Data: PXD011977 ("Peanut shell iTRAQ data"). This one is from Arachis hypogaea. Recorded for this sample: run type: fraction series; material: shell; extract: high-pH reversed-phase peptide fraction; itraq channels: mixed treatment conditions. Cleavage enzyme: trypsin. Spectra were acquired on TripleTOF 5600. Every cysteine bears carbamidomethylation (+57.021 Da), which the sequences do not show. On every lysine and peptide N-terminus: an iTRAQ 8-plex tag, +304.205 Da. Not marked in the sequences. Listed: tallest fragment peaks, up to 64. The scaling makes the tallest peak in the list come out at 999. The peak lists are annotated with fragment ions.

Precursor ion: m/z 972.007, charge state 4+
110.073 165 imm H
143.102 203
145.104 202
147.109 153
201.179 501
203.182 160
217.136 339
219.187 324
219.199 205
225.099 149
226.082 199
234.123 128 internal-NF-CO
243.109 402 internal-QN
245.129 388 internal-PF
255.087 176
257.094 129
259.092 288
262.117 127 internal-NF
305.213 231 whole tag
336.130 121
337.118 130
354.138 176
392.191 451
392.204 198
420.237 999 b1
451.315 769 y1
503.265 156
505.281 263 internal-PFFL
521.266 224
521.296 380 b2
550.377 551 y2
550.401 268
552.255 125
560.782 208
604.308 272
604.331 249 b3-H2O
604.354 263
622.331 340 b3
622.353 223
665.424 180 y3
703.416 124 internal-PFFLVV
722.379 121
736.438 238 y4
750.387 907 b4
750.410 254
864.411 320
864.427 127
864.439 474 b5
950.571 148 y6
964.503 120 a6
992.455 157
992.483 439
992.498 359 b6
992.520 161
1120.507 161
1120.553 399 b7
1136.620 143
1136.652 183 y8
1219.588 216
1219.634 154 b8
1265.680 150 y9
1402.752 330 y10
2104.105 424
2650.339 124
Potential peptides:
1. DTTQNQQVQNFGDPFFLVVHEGETLADVK (confidence 99%)
Modifications: only the fixed ones; Chemical formula: C159[13C]14H266N44[15N]2O55; Monoisotopic mass: 3883.9842 Da; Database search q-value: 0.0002; Order taken from the database: Q9-V19, G22-E23, T24-L25